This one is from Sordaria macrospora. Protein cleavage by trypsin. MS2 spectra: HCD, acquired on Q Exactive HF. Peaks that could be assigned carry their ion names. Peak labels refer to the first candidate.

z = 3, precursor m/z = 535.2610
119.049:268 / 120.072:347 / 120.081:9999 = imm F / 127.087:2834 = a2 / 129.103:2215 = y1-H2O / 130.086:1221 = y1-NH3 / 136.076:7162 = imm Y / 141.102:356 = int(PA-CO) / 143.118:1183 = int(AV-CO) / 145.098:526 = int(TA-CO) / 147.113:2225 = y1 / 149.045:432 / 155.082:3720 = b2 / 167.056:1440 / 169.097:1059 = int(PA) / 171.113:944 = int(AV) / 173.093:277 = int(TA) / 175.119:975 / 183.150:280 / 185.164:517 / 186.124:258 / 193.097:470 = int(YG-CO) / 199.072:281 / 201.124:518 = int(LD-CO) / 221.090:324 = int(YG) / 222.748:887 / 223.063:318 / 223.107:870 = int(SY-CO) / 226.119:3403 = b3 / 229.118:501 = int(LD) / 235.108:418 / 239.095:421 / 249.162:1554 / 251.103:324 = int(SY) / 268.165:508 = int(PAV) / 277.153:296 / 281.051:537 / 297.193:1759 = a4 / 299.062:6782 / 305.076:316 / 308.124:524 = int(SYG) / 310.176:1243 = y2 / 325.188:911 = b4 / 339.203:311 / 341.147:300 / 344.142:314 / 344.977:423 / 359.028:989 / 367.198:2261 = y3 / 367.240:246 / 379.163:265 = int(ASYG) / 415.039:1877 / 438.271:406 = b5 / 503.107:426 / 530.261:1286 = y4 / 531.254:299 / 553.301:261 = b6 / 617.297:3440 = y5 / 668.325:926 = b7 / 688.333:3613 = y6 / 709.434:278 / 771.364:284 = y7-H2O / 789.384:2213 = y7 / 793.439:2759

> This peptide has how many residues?
Length: 15 residues.

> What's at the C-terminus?
Lysine (K)

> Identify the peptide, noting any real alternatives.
{"GPAVLDDFTASYGYK": "99%"}

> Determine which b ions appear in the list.
b2, b3, b4, b5, b6 and b7.

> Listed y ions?
y1, y2, y3, y4, y5, y6 and y7.

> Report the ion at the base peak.
The identity of the m/z 120.081 peak is imm F: the immonium ion of phenylalanine.